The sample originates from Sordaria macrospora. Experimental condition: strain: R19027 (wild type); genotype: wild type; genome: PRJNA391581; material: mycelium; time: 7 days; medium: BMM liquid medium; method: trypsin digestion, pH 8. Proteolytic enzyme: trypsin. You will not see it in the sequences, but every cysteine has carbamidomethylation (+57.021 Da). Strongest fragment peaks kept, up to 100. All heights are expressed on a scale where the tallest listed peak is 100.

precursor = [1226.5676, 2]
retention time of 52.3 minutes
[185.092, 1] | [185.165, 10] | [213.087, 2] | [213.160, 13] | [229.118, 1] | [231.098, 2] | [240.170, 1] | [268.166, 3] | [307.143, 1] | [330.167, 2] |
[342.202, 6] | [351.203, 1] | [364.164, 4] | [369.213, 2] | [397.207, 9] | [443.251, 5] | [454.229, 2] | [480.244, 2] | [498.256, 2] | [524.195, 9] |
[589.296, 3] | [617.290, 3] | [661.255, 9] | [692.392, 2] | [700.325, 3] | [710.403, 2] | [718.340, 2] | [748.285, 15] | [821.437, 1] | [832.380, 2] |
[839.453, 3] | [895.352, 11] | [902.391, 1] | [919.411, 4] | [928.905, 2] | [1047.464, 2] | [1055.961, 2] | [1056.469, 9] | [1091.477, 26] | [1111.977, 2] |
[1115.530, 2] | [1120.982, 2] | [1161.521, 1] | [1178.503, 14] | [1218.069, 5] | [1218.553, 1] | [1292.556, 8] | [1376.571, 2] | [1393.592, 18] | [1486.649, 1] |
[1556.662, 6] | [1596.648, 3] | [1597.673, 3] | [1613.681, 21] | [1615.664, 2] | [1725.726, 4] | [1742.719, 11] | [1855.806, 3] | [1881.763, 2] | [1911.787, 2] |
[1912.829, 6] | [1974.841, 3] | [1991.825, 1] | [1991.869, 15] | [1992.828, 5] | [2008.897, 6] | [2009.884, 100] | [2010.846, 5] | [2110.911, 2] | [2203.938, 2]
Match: IVETPGLEGYTNSPVFSHCGCK (0.99)
Mods: only the fixed ones
Elemental formula: C106H162N28O35S2
Share of listed intensity explained: 83%
Bonds covered: 18 of 21
Protein: Dipeptidyl-peptidase V (SMACR_04565, A0A8S9A5Q7)
Residues: 299-320
Taxon: Sordaria macrospora
Precursor neutral mass: 2451.121 Da
Order taken from the database: I1-V2, P14-V15, C21-K22
Fragment annotation:
mz,ion
185.09,int(SP)
185.17,a2
213.09,int(ET-H2O)
213.16,b2
229.12,int(VE)
231.10,int(ET)
268.17,int(PGL)
307.14,y2
330.17,int(VET)
342.20,b3
364.16,y3
369.21,int(TPGL)
397.21,int(PGLE)
443.25,b4
454.23,int(PGLEG)
524.20,y4
617.29,int(PGLEGY)
661.26,y5
692.39,b7-H2O
710.40,b7
748.29,y6
821.44,b8-H2O
839.45,b8
895.35,y7
919.41,y16-H2O++
1047.46,y19-NH3++
1055.96,y19++
1091.48,y9
1111.98,y20-NH3++
1161.52,y21-NH3++
1178.50,y10
1292.56,y11
1376.57,y12-NH3
1393.59,y12
1556.66,y13
1596.65,y14-NH3
1613.68,y14
1742.72,y15
1855.81,y16
1912.83,y17
1991.87,y18-H2O
2009.88,y18
2110.91,y19